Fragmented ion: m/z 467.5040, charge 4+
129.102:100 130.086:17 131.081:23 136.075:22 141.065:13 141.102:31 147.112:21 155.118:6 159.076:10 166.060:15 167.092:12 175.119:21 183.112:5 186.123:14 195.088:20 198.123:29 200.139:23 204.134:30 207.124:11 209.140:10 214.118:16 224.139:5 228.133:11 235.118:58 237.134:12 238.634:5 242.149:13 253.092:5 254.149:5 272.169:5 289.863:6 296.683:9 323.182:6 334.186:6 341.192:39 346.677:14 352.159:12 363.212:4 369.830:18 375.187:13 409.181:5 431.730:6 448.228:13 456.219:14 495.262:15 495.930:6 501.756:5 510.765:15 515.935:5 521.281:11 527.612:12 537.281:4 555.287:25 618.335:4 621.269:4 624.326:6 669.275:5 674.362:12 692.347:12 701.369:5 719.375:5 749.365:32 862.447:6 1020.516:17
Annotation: y1+ = 147.112 | y2+ = 204.134 | y3+ = 341.192 | y4+ = 456.219 | y5+ = 555.287 | y6+ = 692.347 | y6++ = 346.677 | y7+ = 749.365 | y7++ = 375.187 | y8+ = 862.447 | y8++ = 431.730 | y10+ = 1020.516 | y10++ = 510.765 | y12++ = 624.326 | y14+++ = 495.262 | y15+++ = 527.612 | b1+ = 159.076 | b4+ = 521.281 | y1-H2O+ = 129.102 | y1-NH3+ = 130.086 | y2-H2O+ = 186.123 | y3-H2O+ = 323.182 | y5-H2O+ = 537.281 | y10-H2O++ = 501.756 | a1+ = 131.081 | internal-PHV = 334.186 | internal-HVD = 352.159 | internal-KPH = 363.212 | internal-GHVD = 409.181 | internal-PHVN = 448.228 | internal-PHVNIG = 618.335
Top hit: [Carbamidomethyl]-TKPHVNIGTIGHVDHGK
Confidence: 0.80
Other contenders: TKPH[Carbamidomethyl]VNIGTIGHVDHGK [0.05]
Same sequence; the site is what is uncertain.
Precursor neutral mass: 1865.987 Da

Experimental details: In terms of species, the sample is from Phaeodactylum tricornutum. Sample details: material: cells. Proteins were proteolysed with trypsin. Instrument = Q Exactive Plus.